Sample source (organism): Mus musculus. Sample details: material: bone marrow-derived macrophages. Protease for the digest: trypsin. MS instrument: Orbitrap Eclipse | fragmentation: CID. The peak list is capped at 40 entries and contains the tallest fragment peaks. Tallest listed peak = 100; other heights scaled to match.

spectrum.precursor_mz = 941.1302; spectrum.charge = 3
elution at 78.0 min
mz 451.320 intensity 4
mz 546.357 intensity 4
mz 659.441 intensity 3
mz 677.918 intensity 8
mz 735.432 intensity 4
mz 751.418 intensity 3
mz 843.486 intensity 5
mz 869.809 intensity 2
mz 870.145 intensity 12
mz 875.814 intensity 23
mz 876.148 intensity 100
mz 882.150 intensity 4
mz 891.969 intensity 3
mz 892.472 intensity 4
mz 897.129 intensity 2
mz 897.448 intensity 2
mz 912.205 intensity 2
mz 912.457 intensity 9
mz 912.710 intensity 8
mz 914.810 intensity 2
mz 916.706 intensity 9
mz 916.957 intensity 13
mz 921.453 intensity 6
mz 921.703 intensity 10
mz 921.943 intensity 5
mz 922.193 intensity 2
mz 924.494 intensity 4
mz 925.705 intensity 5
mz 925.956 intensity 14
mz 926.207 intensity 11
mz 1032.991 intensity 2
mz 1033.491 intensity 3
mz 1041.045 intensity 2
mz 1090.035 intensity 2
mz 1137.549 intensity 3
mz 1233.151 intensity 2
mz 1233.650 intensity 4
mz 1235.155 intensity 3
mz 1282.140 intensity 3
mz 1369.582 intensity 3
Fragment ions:
451.320: y1
677.918: y8++
735.432: y9++
546.357: b3
659.441: b4
891.969: y12-H3PO4++
1032.991: y14-H3PO4++
843.486: b6-H3PO4
1369.582: b10-H3PO4
892.472: y12-H3PO4++ M+1
1033.491: y14-H3PO4++ M+1
Best match: [+304.2071]-AAVLS[+79.9663]DS[+79.9663]EDDAGNASAK[+304.2071]K[+304.2071] (high, 90%)
Formula: C94[13C]21H194N24[15N]6O46P2
Precursor error: -2.8 ppm
Intensity explained: 14%
Precursor neutral mass: 2820.369 Da
Order not fixed by the main ion series: A1-V3, S5-D9, A11-K17